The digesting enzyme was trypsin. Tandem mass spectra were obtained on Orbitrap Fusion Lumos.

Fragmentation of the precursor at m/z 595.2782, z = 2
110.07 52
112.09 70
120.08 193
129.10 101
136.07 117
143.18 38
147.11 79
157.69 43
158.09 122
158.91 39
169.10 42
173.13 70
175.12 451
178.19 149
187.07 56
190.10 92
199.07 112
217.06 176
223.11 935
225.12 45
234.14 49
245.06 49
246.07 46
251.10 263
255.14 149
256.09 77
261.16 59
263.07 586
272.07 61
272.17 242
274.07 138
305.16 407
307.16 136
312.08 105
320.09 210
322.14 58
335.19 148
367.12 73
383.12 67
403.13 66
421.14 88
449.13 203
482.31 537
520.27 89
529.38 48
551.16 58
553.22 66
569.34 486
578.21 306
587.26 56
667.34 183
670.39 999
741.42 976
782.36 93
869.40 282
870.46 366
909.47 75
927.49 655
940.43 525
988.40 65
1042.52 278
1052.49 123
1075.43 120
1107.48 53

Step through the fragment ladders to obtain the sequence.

The precursor has m/z 595.2782 and charge 2+, which gives a neutral mass of 1188.542 Da.

Stepping through the y ions from the C-terminus, beginning from water plus a proton (19.018):
y1 175.12: +156.10 = R
y2 272.17: +97.05 = P
y4 482.31: +210.14 = a gap (could be L/I + P, in either order)
y5 569.34: +87.03 = S
y6 670.39: +101.05 = T
y7 741.42: +71.03 = A
y8 870.46: +129.04 = E
y9 927.49: +57.03 = G
y10 1042.52: +115.03 = D
End of the y ladder to MH+: 147.03 = M(+15.99)

For the b series, read from the N-terminus and start from a proton (1.007):
b2 263.07: +262.06 = a gap (could be D + M(+15.99), or M + M, in either order)
b3 320.09: +57.02 = G
b4 449.13: +129.04 = E

Together the steps give M[Oxidation]DGEATS[210.14]PR, with each open stretch written as its mass.

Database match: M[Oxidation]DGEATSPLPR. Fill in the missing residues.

Gap 210.14 -> PL (210.137)
Calculated mass 1188.544 Da; observed 1188.542 Da.

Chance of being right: 0.99
Fragment matches: y1 (175.12) | y2 (272.17) | y4 (482.31) | y5 (569.34) | y6 (670.39) | y7 (741.42) | y8 (870.46) | y9 (927.49) | y10 (1042.52) | b2 (263.07) | b3 (320.09) | b4 (449.13) | y1-NH3 (158.09) | y2-NH3 (255.14) | b2-CH4SO (199.07) | b2-H2O (245.06) | b3-CH4SO (256.09) | a4 (421.14) | internal GE (187.07) | imm. R-NH3 (112.09)